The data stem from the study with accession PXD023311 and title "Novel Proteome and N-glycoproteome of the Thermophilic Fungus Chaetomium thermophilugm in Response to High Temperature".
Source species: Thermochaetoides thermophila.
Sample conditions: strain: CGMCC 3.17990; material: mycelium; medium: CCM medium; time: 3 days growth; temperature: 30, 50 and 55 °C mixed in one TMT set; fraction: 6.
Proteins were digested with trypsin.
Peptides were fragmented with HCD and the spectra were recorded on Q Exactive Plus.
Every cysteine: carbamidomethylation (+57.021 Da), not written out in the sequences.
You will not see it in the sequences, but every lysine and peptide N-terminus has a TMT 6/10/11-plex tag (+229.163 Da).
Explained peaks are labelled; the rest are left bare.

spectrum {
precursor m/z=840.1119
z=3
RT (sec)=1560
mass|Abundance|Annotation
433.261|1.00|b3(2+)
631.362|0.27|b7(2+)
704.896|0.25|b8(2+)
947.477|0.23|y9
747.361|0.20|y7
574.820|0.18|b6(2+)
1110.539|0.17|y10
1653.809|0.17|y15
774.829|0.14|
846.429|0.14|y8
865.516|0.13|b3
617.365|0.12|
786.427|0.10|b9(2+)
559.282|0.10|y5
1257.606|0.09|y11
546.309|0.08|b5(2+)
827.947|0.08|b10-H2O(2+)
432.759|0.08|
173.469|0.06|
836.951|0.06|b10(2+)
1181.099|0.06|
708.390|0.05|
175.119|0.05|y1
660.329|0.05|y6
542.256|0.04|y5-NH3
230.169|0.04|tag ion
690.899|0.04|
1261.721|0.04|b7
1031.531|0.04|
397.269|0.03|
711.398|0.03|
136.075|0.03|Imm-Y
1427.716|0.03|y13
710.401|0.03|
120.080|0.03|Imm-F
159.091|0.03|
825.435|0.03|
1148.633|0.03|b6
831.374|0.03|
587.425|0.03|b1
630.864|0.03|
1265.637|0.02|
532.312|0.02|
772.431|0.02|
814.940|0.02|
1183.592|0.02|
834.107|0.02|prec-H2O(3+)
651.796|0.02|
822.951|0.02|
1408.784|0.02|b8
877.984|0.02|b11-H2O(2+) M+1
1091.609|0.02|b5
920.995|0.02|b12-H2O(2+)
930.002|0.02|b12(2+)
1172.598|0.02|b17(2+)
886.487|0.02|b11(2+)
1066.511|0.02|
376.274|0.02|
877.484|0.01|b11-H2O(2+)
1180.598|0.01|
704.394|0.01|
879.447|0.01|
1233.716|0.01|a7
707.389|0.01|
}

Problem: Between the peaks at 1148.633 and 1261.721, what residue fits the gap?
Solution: Subtraction gives 113.088, which matches the residue mass of leucine or isoleucine (L/I) (113.084).

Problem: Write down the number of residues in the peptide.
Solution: 18 amino acid residues.

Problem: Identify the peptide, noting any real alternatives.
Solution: KYDPEGLFYTVSTPGTER
Match probability: 99%

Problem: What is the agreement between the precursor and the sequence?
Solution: Error -0.7 ppm vs. calculated m/z 840.1125.

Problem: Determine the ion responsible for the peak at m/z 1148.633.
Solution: The peak at m/z 1148.633 belongs to b6, i.e. the first 6 residues (KYDPEG), charge 1+.

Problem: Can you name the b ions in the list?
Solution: b1, b3, b5, b6, b7, b8, b9, b10, b11, b12 and b17.

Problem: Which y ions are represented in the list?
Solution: y1, y5, y6, y7, y8, y9, y10, y11, y13 and y15.